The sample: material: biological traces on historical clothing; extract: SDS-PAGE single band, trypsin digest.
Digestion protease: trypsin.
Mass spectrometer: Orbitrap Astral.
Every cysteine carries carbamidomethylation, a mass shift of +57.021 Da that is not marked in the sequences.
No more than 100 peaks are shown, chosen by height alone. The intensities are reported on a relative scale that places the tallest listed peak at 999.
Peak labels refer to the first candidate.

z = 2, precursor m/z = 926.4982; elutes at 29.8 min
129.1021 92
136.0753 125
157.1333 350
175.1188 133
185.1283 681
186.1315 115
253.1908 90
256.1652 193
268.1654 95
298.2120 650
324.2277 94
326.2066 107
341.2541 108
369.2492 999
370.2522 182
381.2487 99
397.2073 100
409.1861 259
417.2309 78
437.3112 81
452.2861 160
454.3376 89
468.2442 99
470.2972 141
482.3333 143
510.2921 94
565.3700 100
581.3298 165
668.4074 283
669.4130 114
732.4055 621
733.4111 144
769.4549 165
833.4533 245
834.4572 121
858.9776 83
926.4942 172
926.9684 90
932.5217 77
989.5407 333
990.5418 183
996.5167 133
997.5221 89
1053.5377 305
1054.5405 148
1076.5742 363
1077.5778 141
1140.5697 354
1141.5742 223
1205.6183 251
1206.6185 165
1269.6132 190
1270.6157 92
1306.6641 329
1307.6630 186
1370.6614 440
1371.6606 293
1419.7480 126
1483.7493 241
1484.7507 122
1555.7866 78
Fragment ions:
- y1 +R, 175.1188
- y3 +M[Oxidation]S, 409.1861
- y6 +PLI, 732.4055
- y7 +T, 833.4533
- y8 +Y, 996.5167
- y9 +G, 1053.5377
- y10 +S, 1140.5697
- y11 +E, 1269.6132
- y12 +T, 1370.6614
- y13 +L, 1483.7493
- b2 +AI, 185.1283
- b3 +I, 298.2120
- b4 +A, 369.2492
- b5 +L, 482.3333
- y6-64, 668.4074
- y7-64, 769.4549
- y8-64, 932.5217
- y9-64, 989.5407
- y10-64, 1076.5742
- y11-64, 1205.6183
- y12-64, 1306.6641
- y13-64, 1419.7480
- b6-18, 565.3700
- a2, 157.1333
- a4, 341.2541
- a5, 454.3376
- prec(2+), 926.4942
- int(PLI), 324.2277
- imm. Y, 136.0753
- b2+i, 186.1315
- b4+i, 370.2522
- y6-64+i, 669.4130
- y6+i, 733.4111
- y7+i, 834.4572
- y9-64+i, 990.5418
- y8+i, 997.5221
- y9+i, 1054.5405
- y10-64+i, 1077.5778
- y10+i, 1141.5742
- y11-64+i, 1206.6185
- y11+i, 1270.6157
- y12-64+i, 1307.6630
- y12+i, 1371.6606
- y13+i, 1484.7507
Putative peptide: AIIALTESGYTPLIM[Oxidation]SR
ID confidence: 0.99
Molecular formula: C82H138N20O26S
Calculated monoisotopic mass: 1850.9812 Da
Precursor error: +0.4 ppm
Measured neutral mass: 1850.982 Da